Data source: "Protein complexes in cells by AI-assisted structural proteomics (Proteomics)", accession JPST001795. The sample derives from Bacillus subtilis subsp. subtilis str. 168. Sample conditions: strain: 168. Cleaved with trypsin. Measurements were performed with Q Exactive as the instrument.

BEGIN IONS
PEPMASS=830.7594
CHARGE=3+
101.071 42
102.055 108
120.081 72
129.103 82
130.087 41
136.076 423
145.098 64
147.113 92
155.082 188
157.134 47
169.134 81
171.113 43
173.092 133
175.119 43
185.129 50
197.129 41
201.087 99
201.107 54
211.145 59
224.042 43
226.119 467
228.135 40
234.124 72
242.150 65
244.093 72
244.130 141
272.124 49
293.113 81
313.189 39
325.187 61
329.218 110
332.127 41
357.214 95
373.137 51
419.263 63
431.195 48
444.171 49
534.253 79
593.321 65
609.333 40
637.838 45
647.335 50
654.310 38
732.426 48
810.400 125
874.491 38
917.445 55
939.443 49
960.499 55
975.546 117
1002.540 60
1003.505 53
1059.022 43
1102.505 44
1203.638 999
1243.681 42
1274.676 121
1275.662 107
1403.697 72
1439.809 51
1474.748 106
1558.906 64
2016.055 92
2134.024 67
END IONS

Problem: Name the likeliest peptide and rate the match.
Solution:
1. ATALQTAEMVAEAPMTAAALESGKK	confident, 99%

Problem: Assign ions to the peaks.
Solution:
- y(12), 1203.638
- b(3)-H2O, 226.119
- b(2)-H2O, 155.082
- b(3), 244.130
- b(2), 173.092
- y(13), 1274.676
- y(10), 975.546
- a(4), 329.218
- imm E, 102.055
- y(15), 1474.748
- int(AE), 201.087
- b(4), 357.214
- y(1), 147.113
- y(1)-H2O, 129.103
- y(14), 1403.697
- y(21), 2134.024
- int(LQ), 242.150
- y(12)-H2O++, 593.321
- a(2), 145.098
- y(4), 419.263
- b(9), 917.445
- y(20)++, 1003.505
- int(AL), 185.129
- int(AEA), 272.124
- y(7), 732.426
- int(AEMV), 431.195
- int(AL-CO), 157.134
- y(13)++, 637.838
- y(21)-NH3++, 1059.022
- int(VA), 171.113
- imm Q, 101.071
- y(1)-NH3, 130.087
- int(AEM), 332.127
- int(ALQ), 313.189
- y(9), 874.491

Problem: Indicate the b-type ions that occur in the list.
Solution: b2, b3, b4 and b9.